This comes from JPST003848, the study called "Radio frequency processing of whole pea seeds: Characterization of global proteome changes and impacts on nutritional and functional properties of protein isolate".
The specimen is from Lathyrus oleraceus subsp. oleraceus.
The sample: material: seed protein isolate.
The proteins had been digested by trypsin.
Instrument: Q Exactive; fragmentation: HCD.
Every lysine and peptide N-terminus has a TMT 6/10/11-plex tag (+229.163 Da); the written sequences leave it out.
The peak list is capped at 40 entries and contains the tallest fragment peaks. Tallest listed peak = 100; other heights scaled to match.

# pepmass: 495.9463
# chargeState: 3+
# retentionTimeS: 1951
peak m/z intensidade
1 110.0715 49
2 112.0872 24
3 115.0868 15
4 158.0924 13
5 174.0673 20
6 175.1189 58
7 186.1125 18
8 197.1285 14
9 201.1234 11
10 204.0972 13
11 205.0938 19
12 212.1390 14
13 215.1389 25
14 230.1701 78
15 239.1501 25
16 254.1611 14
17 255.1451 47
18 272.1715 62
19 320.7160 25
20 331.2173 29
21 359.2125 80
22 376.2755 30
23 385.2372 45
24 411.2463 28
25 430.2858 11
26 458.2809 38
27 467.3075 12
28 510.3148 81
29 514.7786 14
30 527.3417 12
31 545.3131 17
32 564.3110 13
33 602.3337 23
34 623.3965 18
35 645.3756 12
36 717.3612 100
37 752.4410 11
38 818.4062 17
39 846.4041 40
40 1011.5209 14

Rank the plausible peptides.
EVSGDEIVRPR
Certainty: high
Next best: none

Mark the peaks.
175.1189 [y1], 272.1715 [y2], 527.3417 [y4], 320.7160 [y5(2+)], 385.2372 [y6(2+)], 514.7786 [y9(2+)], 564.3110 [y10(2+)], 359.2125 [b1], 458.2809 [b2], 545.3131 [b3], 602.3337 [b4], 717.3612 [b5], 846.4041 [b6], 158.0924 [y1-NH3], 254.1611 [y2-H2O], 255.1451 [y2-NH3], 411.2463 [y3-NH3], 510.3148 [y4-NH3], 623.3965 [y5-NH3], 752.4410 [y6-NH3], 1011.5209 [y9-NH3], 331.2173 [a1], 430.2858 [a2], 818.4062 [a6], 112.0872 [imm(R-NH3)], 230.1701 [whole tag]

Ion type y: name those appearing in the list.
y1, y2, y4, y5, y6, y9 and y10.